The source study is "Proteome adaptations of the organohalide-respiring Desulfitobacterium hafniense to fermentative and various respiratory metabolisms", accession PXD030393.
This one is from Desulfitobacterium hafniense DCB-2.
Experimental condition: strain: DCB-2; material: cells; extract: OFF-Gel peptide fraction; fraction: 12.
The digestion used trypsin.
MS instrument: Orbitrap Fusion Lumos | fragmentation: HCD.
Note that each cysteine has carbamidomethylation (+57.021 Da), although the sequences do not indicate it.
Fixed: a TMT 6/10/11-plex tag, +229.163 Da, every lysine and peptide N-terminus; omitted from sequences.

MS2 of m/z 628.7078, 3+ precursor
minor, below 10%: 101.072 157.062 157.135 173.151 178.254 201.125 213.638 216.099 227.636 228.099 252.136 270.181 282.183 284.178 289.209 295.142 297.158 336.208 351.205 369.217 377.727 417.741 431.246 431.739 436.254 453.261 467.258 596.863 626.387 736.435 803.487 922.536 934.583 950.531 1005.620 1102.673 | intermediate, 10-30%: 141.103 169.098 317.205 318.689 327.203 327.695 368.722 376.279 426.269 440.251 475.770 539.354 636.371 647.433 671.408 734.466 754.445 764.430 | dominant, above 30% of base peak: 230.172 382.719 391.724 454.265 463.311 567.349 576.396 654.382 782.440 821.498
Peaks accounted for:
376.279	y1 +K
463.311	y2 +S
576.396	y3 +I
647.433	y4 +A
734.466	y5 +S
821.498	y6 +S
934.583	y7 +L
1005.620	y8 +A
1102.673	y9 +P
317.205	b1 +S
454.265	b2 +H
227.636	b2 2+
567.349	b3 +I
284.178	b3 2+
654.382	b4 +S
327.695	b4 2+
782.440	b5 +Q
391.724	b5 2+
440.251	b6 2+ +P
950.531	b7 +A
475.770	b7 2+
803.487	y6-H2O
436.254	b2-H2O
636.371	b4-H2O
318.689	b4-H2O 2+
764.430	b5-H2O
382.719	b5-H2O 2+
431.246	b6-H2O 2+
431.739	b6-NH3 2+
467.258	b7-NH3 2+
289.209	a1
426.269	a2
539.354	a3
626.387	a4
754.445	a5
922.536	a7
141.103	PA-CO internal
169.098	PA internal
201.125	IS internal
216.099	SQ internal
282.183	PAL internal
297.158	QPA internal
369.217	PALS internal
101.072	imm. Q
230.172	cleaved tag
Top candidate: SHISQPALSSAISK
Probability: 0.99
PTMs: only the fixed ones
Formula: C77[13C]8H144N20[15N]2O25
Precursor error: +7.1 ppm
Source protein: Transcriptional regulator, LysR family (Dhaf_4911, B8G0G9)
Organism: Desulfitobacterium hafniense
Neutral mass: 1883.102 Da